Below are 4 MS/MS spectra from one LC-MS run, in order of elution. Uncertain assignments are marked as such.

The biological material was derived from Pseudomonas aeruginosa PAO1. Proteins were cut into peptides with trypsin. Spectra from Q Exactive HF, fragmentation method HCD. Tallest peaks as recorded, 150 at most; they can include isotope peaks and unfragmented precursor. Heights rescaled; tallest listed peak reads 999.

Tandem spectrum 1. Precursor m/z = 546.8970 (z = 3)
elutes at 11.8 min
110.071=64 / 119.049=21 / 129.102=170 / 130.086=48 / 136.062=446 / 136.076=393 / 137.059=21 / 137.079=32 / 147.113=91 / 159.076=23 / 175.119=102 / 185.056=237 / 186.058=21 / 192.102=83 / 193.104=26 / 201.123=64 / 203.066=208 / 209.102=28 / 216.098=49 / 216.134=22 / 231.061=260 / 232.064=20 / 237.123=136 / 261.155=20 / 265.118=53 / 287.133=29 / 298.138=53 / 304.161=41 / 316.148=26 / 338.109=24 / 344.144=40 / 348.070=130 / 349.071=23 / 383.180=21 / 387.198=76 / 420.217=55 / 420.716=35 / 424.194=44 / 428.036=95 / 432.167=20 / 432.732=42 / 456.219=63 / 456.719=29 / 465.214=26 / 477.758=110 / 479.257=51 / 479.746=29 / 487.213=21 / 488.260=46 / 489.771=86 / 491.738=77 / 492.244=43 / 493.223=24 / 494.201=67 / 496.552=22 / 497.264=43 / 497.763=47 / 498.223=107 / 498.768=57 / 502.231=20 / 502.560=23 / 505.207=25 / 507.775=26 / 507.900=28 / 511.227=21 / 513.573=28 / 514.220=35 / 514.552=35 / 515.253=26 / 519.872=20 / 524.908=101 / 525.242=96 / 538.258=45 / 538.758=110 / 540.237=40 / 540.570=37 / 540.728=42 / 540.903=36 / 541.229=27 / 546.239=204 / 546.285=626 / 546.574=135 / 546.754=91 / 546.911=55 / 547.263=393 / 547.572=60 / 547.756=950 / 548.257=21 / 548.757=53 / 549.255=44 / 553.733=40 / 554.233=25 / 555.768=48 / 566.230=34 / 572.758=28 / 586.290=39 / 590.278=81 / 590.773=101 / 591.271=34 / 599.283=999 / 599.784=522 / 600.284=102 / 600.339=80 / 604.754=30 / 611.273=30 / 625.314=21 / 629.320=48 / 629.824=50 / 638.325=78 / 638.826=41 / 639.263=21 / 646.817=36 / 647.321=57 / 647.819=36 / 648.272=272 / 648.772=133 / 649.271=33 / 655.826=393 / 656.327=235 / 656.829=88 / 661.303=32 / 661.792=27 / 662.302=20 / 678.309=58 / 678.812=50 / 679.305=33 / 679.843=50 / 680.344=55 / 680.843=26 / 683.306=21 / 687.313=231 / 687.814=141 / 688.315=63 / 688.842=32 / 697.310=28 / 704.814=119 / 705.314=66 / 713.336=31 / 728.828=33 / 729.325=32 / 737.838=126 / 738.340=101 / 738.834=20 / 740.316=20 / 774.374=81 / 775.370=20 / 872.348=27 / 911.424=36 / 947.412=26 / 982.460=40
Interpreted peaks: 147.113 -> y1 | 261.155 -> y2 | 872.348 -> y8 | 505.207 -> y9 2+ | 540.728 -> y10 2+ | 604.754 -> y11 2+ | 648.272 -> y12 2+ | 704.814 -> y13 2+ | 231.061 -> b2 | 344.144 -> b3 | 129.102 -> y1-H2O | 130.086 -> y1-NH3 | 387.198 -> y4-H3PO4 | 515.253 -> y5-H3PO4 | 586.290 -> y6-H3PO4 | 774.374 -> y8-H3PO4 | 911.424 -> y9-H3PO4 | 456.219 -> y9-H3PO4 2+ | 982.460 -> y10-H3PO4 | 491.738 -> y10-H3PO4 2+ | 555.768 -> y11-H3PO4 2+ | 599.283 -> y12-H3PO4 2+ | 639.263 -> y12-H2O 2+ | 655.826 -> y13-H3PO4 2+ | 713.336 -> y14-H3PO4 2+ | 203.066 -> a2 | 316.148 -> a3 | 287.133 -> SQA internal | 424.194 -> SQAH internal | 110.071 -> H immonium | 232.064 -> b2 M+1 | 456.719 -> y9-H3PO4 2+ M+1 | 492.244 -> y10-H3PO4 2+ M+1 | 541.229 -> y10 2+ M+1 | 599.784 -> y12-H3PO4 2+ M+1 | 600.284 -> y12-H3PO4 2+ M+2 | 648.772 -> y12 2+ M+1 | 649.271 -> y12 2+ M+2 | 656.327 -> y13-H3PO4 2+ M+1 | 656.829 -> y13-H3PO4 2+ M+2 | 705.314 -> y13 2+ M+1
Leading candidate: DDISQAHSTAQGS[+79.9663]NK
Estimated confidence: 90%
Modifications: phosphorylation on S13; Theoretical neutral mass: 1637.6683 Da; Explained intensity: 36%; Residues the ladder does not order: S8-S13

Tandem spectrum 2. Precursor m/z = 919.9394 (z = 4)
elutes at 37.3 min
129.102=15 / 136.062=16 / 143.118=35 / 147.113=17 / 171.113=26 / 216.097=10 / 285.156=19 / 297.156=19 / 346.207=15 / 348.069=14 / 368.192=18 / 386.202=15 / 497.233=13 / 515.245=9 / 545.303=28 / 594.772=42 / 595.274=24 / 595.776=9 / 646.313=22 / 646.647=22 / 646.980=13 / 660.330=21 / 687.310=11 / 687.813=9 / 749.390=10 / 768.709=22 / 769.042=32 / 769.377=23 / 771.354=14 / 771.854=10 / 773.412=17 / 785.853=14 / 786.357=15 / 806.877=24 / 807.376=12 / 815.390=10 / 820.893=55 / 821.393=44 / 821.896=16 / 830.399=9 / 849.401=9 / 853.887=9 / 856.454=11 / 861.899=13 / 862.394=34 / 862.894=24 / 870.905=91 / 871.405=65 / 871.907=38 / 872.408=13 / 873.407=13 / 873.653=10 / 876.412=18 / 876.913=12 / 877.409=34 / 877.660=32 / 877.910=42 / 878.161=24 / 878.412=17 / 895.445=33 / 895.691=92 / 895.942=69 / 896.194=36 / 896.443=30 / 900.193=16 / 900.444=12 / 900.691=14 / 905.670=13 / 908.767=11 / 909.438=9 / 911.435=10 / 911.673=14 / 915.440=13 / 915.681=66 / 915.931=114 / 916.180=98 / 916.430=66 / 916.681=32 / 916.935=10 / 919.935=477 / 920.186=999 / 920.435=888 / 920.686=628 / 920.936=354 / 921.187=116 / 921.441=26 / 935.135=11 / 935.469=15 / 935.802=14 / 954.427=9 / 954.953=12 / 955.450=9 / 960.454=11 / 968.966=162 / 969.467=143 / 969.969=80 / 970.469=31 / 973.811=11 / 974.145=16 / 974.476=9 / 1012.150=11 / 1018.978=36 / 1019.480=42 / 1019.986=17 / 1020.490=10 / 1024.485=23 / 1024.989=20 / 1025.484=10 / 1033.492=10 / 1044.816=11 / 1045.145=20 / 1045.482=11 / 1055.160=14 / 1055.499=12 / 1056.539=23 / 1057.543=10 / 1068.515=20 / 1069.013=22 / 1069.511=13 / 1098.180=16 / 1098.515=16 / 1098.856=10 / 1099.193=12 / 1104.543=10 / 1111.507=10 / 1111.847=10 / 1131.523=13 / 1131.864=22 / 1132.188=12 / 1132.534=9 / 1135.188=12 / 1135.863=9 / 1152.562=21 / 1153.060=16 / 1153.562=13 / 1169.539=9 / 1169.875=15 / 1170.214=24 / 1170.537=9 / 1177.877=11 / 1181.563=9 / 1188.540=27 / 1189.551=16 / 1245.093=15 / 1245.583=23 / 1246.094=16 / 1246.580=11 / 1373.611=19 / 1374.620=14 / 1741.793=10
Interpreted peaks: 147.113 -> y1 | 346.207 -> y3 | 545.303 -> y5 | 660.330 -> y6 | 773.412 -> y7 | 954.427 -> y8 | 1188.540 -> y10 | 594.772 -> y10 2+ | 820.893 -> y14 2+ | 968.966 -> y17 2+ | 646.313 -> y17 3+ | 1068.515 -> y19 2+ | 1152.562 -> y21 2+ | 768.709 -> y21 3+ | 935.135 -> y25 3+ | 1131.523 -> y30 3+ | 1169.539 -> y31 3+ | 877.409 -> y31 4+ | 171.113 -> b2 | 285.156 -> b3 | 386.202 -> b4 | 515.245 -> b5 | 1373.611 -> b12 | 687.310 -> b12 2+ | 771.354 -> b14 2+ | 806.877 -> b15 2+ | 870.905 -> b16 2+ | 954.953 -> b18 2+ | 1018.978 -> b19 2+ | 1245.093 -> b23 2+ | 830.399 -> b23 3+ | 1044.816 -> b28 3+ | 129.102 -> y1-H2O | 856.454 -> y8-H3PO4 | 876.412 -> y15-NH3 2+ | 911.435 -> y16-H2O 2+ | 960.454 -> y17-NH3 2+ | 1024.485 -> y18-NH3 2+ | 368.192 -> b4-H2O | 497.233 -> b5-H2O | 861.899 -> b16-H2O 2+ | 862.394 -> b16-NH3 2+ | 143.118 -> a2 | 895.445 -> p-H3PO4 4+ | 915.440 -> p-H2O 4+ | 915.681 -> p-NH3 4+ | 919.935 -> p 4+ | 216.097 -> NT internal | 297.156 -> QPA internal | 595.274 -> y10 2+ M+1 | 595.776 -> y10 2+ M+2 | 646.647 -> y17 3+ M+1 | 646.980 -> y17 3+ M+2 | 687.813 -> b12 2+ M+1 | 769.042 -> y21 3+ M+1 | 769.377 -> y21 3+ M+2 | 771.854 -> b14 2+ M+1 | 807.376 -> b15 2+ M+1 | 821.393 -> y14 2+ M+1 | 821.896 -> y14 2+ M+2 | 862.894 -> b16-NH3 2+ M+1 | 871.405 -> b16 2+ M+1 | 871.907 -> b16 2+ M+2 | 872.408 -> b16 2+ M+3 | 876.913 -> y15-NH3 2+ M+1 | 877.660 -> y31 4+ M+1 | 877.910 -> y31 4+ M+2 | 878.161 -> y31 4+ M+3 | 895.691 -> p-H3PO4 4+ M+1 | 895.942 -> p-H3PO4 4+ M+2 | 896.194 -> p-H3PO4 4+ M+3 | 915.931 -> p-NH3 4+ M+1 | 916.180 -> p-NH3 4+ M+2 | 916.430 -> p-NH3 4+ M+3 | 920.186 -> p 4+ M+1 | 920.435 -> p 4+ M+2 | 920.686 -> p 4+ M+3 | 935.469 -> y25 3+ M+1 | 935.802 -> y25 3+ M+2 | 955.450 -> b18 2+ M+1 | 969.467 -> y17 2+ M+1 | 969.969 -> y17 2+ M+2 | 970.469 -> y17 2+ M+3 | 1019.480 -> b19 2+ M+1 | 1019.986 -> b19 2+ M+2 | 1020.490 -> b19 2+ M+3 | 1024.989 -> y18-NH3 2+ M+1 | 1025.484 -> y18-NH3 2+ M+2 | 1045.145 -> b28 3+ M+1 | 1045.482 -> b28 3+ M+2 | 1069.013 -> y19 2+ M+1 | 1069.511 -> y19 2+ M+2 | 1131.864 -> y30 3+ M+1 | 1153.060 -> y21 2+ M+1 | 1153.562 -> y21 2+ M+2 | 1169.875 -> y31 3+ M+1 | 1170.214 -> y31 3+ M+2 | 1189.551 -> y10 M+1 | 1374.620 -> b12 M+1
Leading candidate: AVNTEEDDKKDQPAAQPAQPLNQPHT[+79.9663]IDAQAQK
Estimated confidence: 99%
Modifications: phosphorylation on T26; Theoretical neutral mass: 3675.7166 Da; Explained intensity: 84%; Residues the ladder does not order: A1-V2, E6-D8, K9-Q12, P13-A14, P17-A18, P20-Q23, P24-H25, A29-Q30, A31-Q32

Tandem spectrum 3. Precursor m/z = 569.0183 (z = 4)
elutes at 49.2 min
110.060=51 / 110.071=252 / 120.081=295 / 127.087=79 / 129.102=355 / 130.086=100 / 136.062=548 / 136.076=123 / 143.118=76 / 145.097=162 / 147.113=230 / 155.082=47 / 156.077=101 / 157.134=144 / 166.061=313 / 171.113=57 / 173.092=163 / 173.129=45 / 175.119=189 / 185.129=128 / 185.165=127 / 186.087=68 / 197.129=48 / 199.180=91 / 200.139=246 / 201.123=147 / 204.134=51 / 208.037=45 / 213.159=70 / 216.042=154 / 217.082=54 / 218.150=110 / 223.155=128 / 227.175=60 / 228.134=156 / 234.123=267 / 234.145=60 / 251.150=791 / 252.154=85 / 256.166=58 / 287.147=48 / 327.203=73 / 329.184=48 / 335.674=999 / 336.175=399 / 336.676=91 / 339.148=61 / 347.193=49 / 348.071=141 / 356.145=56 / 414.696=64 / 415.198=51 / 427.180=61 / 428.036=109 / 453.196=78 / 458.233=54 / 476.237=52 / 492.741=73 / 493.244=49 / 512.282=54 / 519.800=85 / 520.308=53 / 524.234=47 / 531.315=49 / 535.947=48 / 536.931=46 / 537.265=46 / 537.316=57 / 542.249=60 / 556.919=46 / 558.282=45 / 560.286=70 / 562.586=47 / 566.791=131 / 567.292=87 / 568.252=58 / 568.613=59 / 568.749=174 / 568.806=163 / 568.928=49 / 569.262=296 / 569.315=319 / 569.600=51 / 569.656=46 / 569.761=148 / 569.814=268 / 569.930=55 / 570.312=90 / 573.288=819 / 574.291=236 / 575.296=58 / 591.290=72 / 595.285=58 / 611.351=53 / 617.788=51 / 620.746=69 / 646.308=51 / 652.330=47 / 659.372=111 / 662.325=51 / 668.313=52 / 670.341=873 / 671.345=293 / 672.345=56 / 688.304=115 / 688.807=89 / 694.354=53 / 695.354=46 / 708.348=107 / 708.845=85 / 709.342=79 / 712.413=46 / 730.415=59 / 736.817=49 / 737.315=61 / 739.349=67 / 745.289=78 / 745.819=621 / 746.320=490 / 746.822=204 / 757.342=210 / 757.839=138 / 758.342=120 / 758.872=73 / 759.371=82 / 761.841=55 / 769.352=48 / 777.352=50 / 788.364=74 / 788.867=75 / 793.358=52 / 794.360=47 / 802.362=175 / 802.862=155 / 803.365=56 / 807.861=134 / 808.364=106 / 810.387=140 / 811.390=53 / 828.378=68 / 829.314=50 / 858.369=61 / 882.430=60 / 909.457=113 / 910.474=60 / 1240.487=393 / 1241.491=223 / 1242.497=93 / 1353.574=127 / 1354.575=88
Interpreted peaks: 147.113 -> y1 | 218.150 -> y2 | 347.193 -> y3 | 476.237 -> y4 | 573.288 -> y5 | 287.147 -> y5 2+ | 670.341 -> y6 | 335.674 -> y6 2+ | 251.150 -> b2 | 591.290 -> b6 | 662.325 -> b7 | 777.352 -> b8 | 566.791 -> b11 2+ | 688.304 -> b12 2+ | 745.819 -> b13 2+ | 802.362 -> b14 2+ | 129.102 -> y1-H2O | 130.086 -> y1-NH3 | 200.139 -> y2-H2O | 201.123 -> y2-NH3 | 329.184 -> y3-H2O | 652.330 -> y6-H2O | 558.282 -> b11-NH3 2+ | 736.817 -> b13-H2O 2+ | 793.358 -> b14-H2O 2+ | 223.155 -> a2 | 127.087 -> PG-CO internal | 155.082 -> PG internal | 228.134 -> NL internal | 356.145 -> PEE internal | 427.180 -> PEEA internal | 453.196 -> PPEE internal | 524.234 -> PPEEA internal | 110.071 -> H immonium | 136.076 -> Y immonium | 216.042 -> Y(ph) immonium | 252.154 -> b2 M+1 | 336.175 -> y6 2+ M+1 | 336.676 -> y6 2+ M+2 | 567.292 -> b11 2+ M+1 | 574.291 -> y5 M+1 | 575.296 -> y5 M+2 | 671.345 -> y6 M+1 | 672.345 -> y6 M+2 | 688.807 -> b12 2+ M+1 | 737.315 -> b13-H2O 2+ M+1 | 746.320 -> b13 2+ M+1 | 746.822 -> b13 2+ M+2 | 802.862 -> b14 2+ M+1 | 803.365 -> b14 2+ M+2
Leading candidate: IHPGDAADKNLY[+79.9663]DLPPEEAK
Estimated confidence: 99%
Modifications: phosphorylation on Y12; Theoretical neutral mass: 2272.0413 Da; Explained intensity: 49%; Residues the ladder does not order: I1-H2, P3-A6, K9-L11

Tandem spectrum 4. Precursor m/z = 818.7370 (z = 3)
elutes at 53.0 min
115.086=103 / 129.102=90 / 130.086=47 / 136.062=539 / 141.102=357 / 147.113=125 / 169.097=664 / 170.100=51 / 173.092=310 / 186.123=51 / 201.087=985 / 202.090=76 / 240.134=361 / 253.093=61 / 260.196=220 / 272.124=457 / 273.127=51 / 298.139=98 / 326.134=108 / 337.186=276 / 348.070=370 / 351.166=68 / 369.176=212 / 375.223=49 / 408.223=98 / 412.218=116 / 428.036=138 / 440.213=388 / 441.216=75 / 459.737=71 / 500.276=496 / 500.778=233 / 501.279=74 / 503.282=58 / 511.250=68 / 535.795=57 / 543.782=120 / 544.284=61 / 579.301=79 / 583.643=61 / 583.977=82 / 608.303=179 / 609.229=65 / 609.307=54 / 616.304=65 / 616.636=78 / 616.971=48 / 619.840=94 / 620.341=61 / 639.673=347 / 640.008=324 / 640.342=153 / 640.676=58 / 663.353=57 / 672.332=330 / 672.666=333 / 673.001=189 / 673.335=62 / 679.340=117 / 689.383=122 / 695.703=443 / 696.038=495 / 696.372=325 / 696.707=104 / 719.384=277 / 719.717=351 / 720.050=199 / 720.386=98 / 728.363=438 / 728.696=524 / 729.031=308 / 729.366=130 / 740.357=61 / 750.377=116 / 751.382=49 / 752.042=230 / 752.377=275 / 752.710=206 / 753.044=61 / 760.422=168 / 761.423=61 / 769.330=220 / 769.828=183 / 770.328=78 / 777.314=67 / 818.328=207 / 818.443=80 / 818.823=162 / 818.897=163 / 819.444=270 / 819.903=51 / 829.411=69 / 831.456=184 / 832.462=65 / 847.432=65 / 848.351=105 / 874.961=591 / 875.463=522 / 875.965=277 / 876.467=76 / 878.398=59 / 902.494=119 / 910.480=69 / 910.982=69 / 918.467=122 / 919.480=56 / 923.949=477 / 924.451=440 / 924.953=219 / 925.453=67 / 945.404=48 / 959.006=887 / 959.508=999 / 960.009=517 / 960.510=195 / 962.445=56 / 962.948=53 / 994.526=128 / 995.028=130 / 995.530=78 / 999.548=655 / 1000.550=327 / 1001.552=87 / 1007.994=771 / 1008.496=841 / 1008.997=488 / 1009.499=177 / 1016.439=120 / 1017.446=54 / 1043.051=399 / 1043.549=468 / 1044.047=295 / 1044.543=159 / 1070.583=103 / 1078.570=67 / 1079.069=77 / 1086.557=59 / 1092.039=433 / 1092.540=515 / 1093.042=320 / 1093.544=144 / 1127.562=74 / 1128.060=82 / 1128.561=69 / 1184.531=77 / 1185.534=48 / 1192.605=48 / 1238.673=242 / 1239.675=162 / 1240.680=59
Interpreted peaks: 147.113 -> y1 | 260.196 -> y2 | 375.223 -> y3 | 503.282 -> y4 | 689.383 -> y6 | 760.422 -> y7 | 831.456 -> y8 | 902.494 -> y9 | 999.548 -> y10 | 500.276 -> y10 2+ | 1070.583 -> y11 | 535.795 -> y11 2+ | 1238.673 -> y13 | 619.840 -> y13 2+ | 923.949 -> y18 2+ | 1007.994 -> y20 2+ | 1092.039 -> y22 2+ | 728.363 -> y22 3+ | 1127.562 -> y23 2+ | 752.042 -> y23 3+ | 201.087 -> b2 | 272.124 -> b3 | 369.176 -> b4 | 440.213 -> b5 | 608.303 -> b7 | 129.102 -> y1-H2O | 130.086 -> y1-NH3 | 874.961 -> y18-H3PO4 2+ | 910.480 -> y19-H3PO4 2+ | 959.006 -> y20-H3PO4 2+ | 994.526 -> y21-H3PO4 2+ | 1043.051 -> y22-H3PO4 2+ | 1078.570 -> y23-H3PO4 2+ | 351.166 -> b4-H2O | 679.340 -> b15-H3PO4 2+ | 173.092 -> a2 | 412.218 -> a5 | 141.102 -> AP-CO internal | 169.097 -> AP internal | 240.134 -> APA internal | 298.139 -> EAP internal | 337.186 -> APAP internal | 408.223 -> PAAPA internal | 609.229 -> PSES[+79.9663]K internal | 170.100 -> AP internal M+1 | 202.090 -> b2 M+1 | 273.127 -> b3 M+1 | 441.216 -> b5 M+1 | 500.778 -> y10 2+ M+1 | 501.279 -> y10 2+ M+2 | 609.307 -> b7 M+1 | 620.341 -> y13 2+ M+1 | 728.696 -> y22 3+ M+1 | 729.031 -> y22 3+ M+2 | 729.366 -> y22 3+ M+3 | 752.377 -> y23 3+ M+1 | 752.710 -> y23 3+ M+2 | 753.044 -> y23 3+ M+3 | 761.423 -> y7 M+1 | 832.462 -> y8 M+1 | 875.463 -> y18-H3PO4 2+ M+1 | 875.965 -> y18-H3PO4 2+ M+2 | 876.467 -> y18-H3PO4 2+ M+3 | 910.982 -> y19-H3PO4 2+ M+1 | 924.451 -> y18 2+ M+1 | 924.953 -> y18 2+ M+2 | 925.453 -> y18 2+ M+3 | 959.508 -> y20-H3PO4 2+ M+1 | 960.009 -> y20-H3PO4 2+ M+2 | 960.510 -> y20-H3PO4 2+ M+3 | 995.028 -> y21-H3PO4 2+ M+1 | 995.530 -> y21-H3PO4 2+ M+2 | 1000.550 -> y10 M+1 | 1001.552 -> y10 M+2 | 1008.496 -> y20 2+ M+1 | 1008.997 -> y20 2+ M+2 | 1009.499 -> y20 2+ M+3 | 1043.549 -> y22-H3PO4 2+ M+1 | 1044.047 -> y22-H3PO4 2+ M+2 | 1044.543 -> y22-H3PO4 2+ M+3 | 1079.069 -> y23-H3PO4 2+ M+1 | 1092.540 -> y22 2+ M+1 | 1093.042 -> y22 2+ M+2 | 1093.544 -> y22 2+ M+3 | 1128.060 -> y23 2+ M+1 | 1128.561 -> y23 2+ M+2 | 1239.675 -> y13 M+1 | 1240.680 -> y13 M+2
Leading candidate: AEAPAPAPSES[+79.9663]KPAAPAAASVQDIK
Estimated confidence: 55%
Alternative assignments: AEAPAPAPS[+79.9663]ESKPAAPAAASVQDIK (40%)
The doubt is over which residue is modified.